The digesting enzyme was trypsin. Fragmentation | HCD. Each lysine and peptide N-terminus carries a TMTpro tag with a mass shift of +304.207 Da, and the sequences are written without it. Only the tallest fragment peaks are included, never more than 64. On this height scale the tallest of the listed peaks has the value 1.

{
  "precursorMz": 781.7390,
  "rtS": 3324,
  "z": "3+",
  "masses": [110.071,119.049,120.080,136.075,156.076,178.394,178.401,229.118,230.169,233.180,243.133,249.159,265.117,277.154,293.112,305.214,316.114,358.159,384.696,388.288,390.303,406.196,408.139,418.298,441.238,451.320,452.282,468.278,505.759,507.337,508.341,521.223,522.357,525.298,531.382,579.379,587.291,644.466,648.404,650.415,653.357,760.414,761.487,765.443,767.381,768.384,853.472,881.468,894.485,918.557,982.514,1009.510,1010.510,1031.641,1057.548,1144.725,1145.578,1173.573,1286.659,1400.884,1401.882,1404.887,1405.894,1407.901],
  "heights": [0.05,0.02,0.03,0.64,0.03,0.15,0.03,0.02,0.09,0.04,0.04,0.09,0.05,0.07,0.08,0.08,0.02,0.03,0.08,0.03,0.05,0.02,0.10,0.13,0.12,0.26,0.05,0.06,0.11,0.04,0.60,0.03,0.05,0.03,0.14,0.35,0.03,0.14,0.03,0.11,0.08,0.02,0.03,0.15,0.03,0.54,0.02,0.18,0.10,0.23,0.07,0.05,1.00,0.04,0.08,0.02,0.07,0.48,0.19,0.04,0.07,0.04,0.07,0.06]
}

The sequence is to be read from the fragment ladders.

The precursor is at m/z 781.7390, its charge is 3+, and its neutral mass is 2342.195 Da.

y series | from C-terminus | start H2O + H+ (19.018):
y1 451.320: +432.302 = K(+304.21)
y2 508.341: +57.021 = G
y3 579.379: +71.038 = A
y4 650.415: +71.036 = A
y5 765.443: +115.028 = D
y6 894.485: +129.042 = E
y7 1057.548: +163.063 = Y
Intact peptide (MH+) less the final y ion: 1285.65 = residues not identified by this step

b series, read from the N-terminus, starting from a proton (1.007):
b1 468.278: +467.271 = Y with the terminal +304.21
b2 525.298: +57.020 = G
b3 653.357: +128.059 = Q
b4 768.384: +115.027 = D
b5 881.468: +113.084 = L/I
b6 1010.510: +129.042 = E
b7 1173.573: +163.063 = Y
b8 1286.659: +113.086 = L/I

The sequence assigned to this spectrum is YGQDLEYLYEDAAGK, and its computed mass is 2342.193 Da. The masses do not tell L from I, so that choice is not read from the ladders.

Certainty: secure, 99%
Matched peaks: 451.320 is y1 | 508.341 is y2 | 579.379 is y3 | 650.415 is y4 | 765.443 is y5 | 894.485 is y6 | 1057.548 is y7 | 468.278 is b1 | 525.298 is b2 | 653.357 is b3 | 768.384 is b4 | 881.468 is b5 | 1010.510 is b6 | 1173.573 is b7 | 1286.659 is b8 | 853.472 is a5 | 982.514 is a6 | 1145.578 is a7 | 229.118 is int(DL) | 243.133 is int(LE) | 249.159 is int(YL-CO) | 265.117 is int(EY-CO) | 277.154 is int(YL) | 293.112 is int(EY) | 316.114 is int(EDA) | 358.159 is int(DLE) | 406.196 is int(LEY) | 408.139 is int(YED) | 521.223 is int(DLEY) | 136.075 is Imm-Y | 305.214 is tag ion